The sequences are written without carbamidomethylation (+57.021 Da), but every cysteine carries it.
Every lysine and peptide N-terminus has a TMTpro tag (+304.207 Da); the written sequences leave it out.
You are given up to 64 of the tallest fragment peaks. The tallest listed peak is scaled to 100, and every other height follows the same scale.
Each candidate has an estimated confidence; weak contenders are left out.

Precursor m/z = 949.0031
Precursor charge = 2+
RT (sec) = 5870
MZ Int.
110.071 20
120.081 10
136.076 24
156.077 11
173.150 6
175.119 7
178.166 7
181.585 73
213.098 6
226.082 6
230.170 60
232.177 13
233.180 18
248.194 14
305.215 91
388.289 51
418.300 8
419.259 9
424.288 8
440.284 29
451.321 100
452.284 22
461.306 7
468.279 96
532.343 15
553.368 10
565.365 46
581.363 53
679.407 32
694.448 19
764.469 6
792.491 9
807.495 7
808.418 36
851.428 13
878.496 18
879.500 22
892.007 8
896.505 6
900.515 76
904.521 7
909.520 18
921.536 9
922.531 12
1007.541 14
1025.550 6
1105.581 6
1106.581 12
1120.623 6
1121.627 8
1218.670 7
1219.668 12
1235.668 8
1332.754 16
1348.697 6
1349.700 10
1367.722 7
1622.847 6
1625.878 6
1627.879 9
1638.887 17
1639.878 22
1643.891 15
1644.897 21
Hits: {"YLIS(ph)DEINNK": 0.99}
PTMs: phosphorylation on S4
Molecular formula: C69[13C]14H136N15[15N]4O28P
Calculated mass: 1895.9891 Da
Intensity explained: 43%
Cleavages seen: 8 of 9
Residues whose order the peaks leave open: S4-D5
Assignments: 451.321 = y1, 565.365 = y2, 679.407 = y3, 792.491 = y4, 921.536 = y5, 468.279 = b1, 581.363 = b2, 694.448 = b3, 1105.581 = y7-H3PO4, 1218.670 = y8-H3PO4, 878.496 = b5-H3PO4, 1007.541 = b6-H3PO4, 1120.623 = b7-H3PO4, 440.284 = a1, 553.368 = a2, 136.076 = imm. Y, 305.215 = tag ion, 1121.627 = b7-H3PO4 iso1

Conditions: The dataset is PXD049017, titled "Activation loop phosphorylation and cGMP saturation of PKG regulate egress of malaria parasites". The biological material was derived from Plasmodium falciparum 3D7. enzyme=trypsin. MS/MS on Orbitrap Eclipse, fragmentation by HCD.